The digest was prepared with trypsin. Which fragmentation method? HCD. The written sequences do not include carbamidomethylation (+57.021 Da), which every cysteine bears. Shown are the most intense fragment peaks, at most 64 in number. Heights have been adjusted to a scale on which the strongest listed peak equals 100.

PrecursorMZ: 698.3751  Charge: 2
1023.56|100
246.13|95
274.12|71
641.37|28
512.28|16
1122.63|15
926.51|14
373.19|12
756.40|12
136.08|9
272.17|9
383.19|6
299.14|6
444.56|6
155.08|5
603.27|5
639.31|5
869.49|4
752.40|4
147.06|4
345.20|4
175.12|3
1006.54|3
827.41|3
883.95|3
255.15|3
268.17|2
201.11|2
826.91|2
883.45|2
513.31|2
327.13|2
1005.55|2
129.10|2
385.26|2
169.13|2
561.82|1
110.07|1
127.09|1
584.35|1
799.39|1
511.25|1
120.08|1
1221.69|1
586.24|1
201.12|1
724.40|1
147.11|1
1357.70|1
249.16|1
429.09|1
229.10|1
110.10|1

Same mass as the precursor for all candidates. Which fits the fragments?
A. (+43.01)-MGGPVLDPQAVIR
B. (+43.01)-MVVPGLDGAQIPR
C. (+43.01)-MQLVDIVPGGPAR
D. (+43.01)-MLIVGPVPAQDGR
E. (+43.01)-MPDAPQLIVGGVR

B
The number of matched b and y ions is 2 for A, 16 for B, 2 for C, 2 for D and 2 for E.

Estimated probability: 0.99
Peak assignments:
int. PG-CO: 127.09
a1: 147.06
int. PG: 155.08
y1: 175.12
a2: 246.13
y2-NH3: 255.15
int. PGL: 268.17
y2: 272.17
b2: 274.12
a3: 345.20
b3: 373.19
int. PGLD: 383.19
y3: 385.26
int. PGLDGA: 511.25
y10^2: 512.28
y4: 513.31
y11^2: 561.82
y5: 584.35
y6: 641.37
y7: 756.40
y8: 869.49
y9: 926.51
y10-H2O: 1005.55
y10-NH3: 1006.54
y10: 1023.56
y11: 1122.63
y12: 1221.69